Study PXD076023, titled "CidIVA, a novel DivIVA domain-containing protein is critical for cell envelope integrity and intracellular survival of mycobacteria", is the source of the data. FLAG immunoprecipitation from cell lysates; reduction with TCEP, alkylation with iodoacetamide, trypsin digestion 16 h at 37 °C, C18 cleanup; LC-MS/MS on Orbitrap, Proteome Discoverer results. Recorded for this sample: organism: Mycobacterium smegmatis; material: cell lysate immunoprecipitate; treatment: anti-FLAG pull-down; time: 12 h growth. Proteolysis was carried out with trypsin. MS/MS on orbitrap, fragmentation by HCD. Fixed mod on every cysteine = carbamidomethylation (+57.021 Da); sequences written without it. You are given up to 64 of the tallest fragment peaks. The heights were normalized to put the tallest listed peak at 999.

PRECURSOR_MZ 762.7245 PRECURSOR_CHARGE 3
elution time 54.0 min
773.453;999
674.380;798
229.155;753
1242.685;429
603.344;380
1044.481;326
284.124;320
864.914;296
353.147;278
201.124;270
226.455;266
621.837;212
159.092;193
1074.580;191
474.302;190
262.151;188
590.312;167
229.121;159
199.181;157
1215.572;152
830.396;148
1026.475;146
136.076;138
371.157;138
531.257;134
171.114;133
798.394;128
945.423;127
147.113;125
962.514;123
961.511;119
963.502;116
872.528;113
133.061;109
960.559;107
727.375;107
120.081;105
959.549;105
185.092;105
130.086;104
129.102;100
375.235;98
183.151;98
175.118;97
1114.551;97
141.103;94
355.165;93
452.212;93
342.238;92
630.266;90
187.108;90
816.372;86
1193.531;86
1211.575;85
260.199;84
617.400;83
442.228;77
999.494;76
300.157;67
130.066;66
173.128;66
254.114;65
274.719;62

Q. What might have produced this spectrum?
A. DLSTGDQIDVPADSVVAEVLSR
P(correct): 90%

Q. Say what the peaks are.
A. int. VA at 171.114; y1 at 175.118; int. SV at 187.108; a2 at 201.124; b2 at 229.121; y2 at 262.151; int. PAD at 284.124; int. VAE at 300.157; int. PADS at 371.157; y3 at 375.235; y4 at 474.302; y5 at 603.344; y12++ at 621.837; y6 at 674.380; y7 at 773.453; b8 at 830.396; y8 at 872.528; b9 at 945.423; y9 at 959.549; y9 isotope at 960.559; b10-H2O at 1026.475; b10 at 1044.481; y10 at 1074.580; y12 at 1242.685

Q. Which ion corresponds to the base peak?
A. That peak, m/z 773.453, is y7: the last 7 residues (VAEVLSR), charge 1+.

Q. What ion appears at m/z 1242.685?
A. m/z 1242.685 represents y12, namely the last 12 residues (PADSVVAEVLSR), charge 1+.

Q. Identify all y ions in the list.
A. y1, y2, y3, y4, y5, y6, y7, y8, y9, y10 and y12.